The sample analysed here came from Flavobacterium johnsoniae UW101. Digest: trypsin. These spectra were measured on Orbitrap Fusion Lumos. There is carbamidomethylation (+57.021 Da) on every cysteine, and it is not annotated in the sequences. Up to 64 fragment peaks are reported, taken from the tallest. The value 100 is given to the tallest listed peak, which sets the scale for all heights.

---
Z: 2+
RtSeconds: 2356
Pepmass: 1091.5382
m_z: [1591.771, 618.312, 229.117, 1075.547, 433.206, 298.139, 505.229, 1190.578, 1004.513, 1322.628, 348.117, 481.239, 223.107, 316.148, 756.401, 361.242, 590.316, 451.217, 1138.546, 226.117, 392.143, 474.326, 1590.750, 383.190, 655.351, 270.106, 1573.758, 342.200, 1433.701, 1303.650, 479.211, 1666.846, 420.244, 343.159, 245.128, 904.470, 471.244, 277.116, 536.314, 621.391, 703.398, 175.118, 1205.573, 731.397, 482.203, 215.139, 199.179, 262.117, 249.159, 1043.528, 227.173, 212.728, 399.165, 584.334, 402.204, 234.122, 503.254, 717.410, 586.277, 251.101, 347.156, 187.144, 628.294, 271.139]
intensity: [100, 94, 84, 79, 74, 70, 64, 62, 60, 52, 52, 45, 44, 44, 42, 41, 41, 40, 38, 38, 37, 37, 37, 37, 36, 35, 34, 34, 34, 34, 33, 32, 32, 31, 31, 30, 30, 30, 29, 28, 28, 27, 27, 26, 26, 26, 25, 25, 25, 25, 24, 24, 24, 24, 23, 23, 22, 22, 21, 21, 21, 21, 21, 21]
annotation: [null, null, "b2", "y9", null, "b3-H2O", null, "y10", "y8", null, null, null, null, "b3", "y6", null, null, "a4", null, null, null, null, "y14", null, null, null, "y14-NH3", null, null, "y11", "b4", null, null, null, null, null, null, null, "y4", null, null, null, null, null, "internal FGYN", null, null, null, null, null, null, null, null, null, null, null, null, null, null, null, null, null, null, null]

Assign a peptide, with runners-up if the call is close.
LDSYLGTEIDATFGYNFKK - highly likely, 90%

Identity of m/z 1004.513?
The peak at m/z 1004.513 is y8: the last 8 residues (TFGYNFKK), charge 1+.